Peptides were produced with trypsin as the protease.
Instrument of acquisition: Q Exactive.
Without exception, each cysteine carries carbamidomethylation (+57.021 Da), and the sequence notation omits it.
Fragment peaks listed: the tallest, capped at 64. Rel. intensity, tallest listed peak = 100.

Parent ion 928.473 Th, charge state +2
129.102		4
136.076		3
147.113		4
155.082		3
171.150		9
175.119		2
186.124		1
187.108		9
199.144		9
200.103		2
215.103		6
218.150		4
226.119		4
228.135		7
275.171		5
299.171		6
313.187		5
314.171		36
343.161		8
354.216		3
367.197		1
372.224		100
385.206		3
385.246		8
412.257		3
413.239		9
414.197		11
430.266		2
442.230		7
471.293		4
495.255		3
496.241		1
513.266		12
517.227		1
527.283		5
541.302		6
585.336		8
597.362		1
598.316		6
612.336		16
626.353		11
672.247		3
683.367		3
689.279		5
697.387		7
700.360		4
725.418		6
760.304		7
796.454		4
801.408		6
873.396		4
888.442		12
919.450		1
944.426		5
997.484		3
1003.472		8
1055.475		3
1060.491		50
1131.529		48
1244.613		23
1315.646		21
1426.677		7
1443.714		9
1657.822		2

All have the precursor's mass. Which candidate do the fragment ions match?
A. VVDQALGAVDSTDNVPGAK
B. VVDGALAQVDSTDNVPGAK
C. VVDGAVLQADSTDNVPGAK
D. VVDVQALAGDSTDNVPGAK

VVDVQALAGDSTDNVPGAK, choice D. Matches among the b and y ions: 17 for A, 15 for B, 16 for C and 22 for D.

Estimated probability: 0.99
Matched peaks:
- y1-H2O, 129.10
- y1, 147.11
- int. PG, 155.08
- a2, 171.15
- int. VD-CO, 187.11
- b2, 199.14
- int. QA, 200.10
- int. VD, 215.10
- y2, 218.15
- int. PGA, 226.12
- int. VQ, 228.14
- y3, 275.17
- int. VQA, 299.17
- int. QAL, 313.19
- b3, 314.17
- int. DVQ, 343.16
- y4-H2O, 354.22
- y4, 372.22
- a4, 385.25
- int. VQAL, 412.26
- b4, 413.24
- int. DVQA, 414.20
- int. VDVQ, 442.23
- y5, 471.29
- b5, 541.30
- y6, 585.34
- b6, 612.34
- y7, 700.36
- b7, 725.42
- b8, 796.45
- y8, 801.41
- y9, 888.44
- y10, 1003.47
- y11, 1060.49
- y12, 1131.53
- y13, 1244.61
- y14, 1315.65
- y15-NH3, 1426.68
- y15, 1443.71